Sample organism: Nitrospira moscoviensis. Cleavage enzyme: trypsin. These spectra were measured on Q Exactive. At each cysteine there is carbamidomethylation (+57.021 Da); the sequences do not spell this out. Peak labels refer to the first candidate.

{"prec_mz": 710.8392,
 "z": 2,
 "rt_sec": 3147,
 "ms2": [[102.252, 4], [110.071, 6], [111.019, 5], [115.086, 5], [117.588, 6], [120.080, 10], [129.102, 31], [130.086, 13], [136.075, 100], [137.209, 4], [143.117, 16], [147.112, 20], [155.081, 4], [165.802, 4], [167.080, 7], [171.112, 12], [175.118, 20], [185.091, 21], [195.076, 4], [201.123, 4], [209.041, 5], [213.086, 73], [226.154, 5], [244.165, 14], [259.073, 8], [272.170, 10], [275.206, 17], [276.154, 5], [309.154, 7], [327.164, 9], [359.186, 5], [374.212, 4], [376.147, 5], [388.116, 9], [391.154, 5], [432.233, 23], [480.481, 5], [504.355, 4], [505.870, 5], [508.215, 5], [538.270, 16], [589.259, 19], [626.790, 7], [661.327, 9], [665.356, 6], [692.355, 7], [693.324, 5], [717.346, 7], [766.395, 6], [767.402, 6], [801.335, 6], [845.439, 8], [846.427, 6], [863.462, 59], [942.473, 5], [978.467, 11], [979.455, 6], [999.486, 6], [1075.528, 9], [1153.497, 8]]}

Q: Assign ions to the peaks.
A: {"147.11": "y1 +K", "275.21": "y2 +K", "665.36": "y5 +QFD", "766.40": "y6 +T", "863.46": "y7 +P", "432.23": "y7++", "978.47": "y8 +D", "1075.53": "y9 +P", "538.27": "y9++", "129.10": "y1-H2O", "130.09": "y1-NH3", "845.44": "y7-H2O", "846.43": "y7-NH3", "155.08": "a2", "185.09": "internal PD-CO", "213.09": "internal PD", "309.15": "internal PTQ-H2O", "327.16": "internal PTQ", "376.15": "internal YPD", "589.26": "internal PTQFD", "120.08": "Imm-F", "136.08": "Imm-Y"}

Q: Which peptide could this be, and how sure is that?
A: [-17.0265]-QAYPDPTQFDKK
Confidence in the match: 99%
Next best: nothing close

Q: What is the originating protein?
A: EVE domain-containing protein (NITMOv2_4415, A0A0K2GIL6), residues 81 to 92.

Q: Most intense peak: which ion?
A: That peak, m/z 136.075, is Imm-Y: the immonium ion of tyrosine.

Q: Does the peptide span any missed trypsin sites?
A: Cleavage did not occur after K11; the total is 1.

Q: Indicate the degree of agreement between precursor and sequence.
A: With a calculated m/z of 710.8408, the error comes to -2.2 ppm.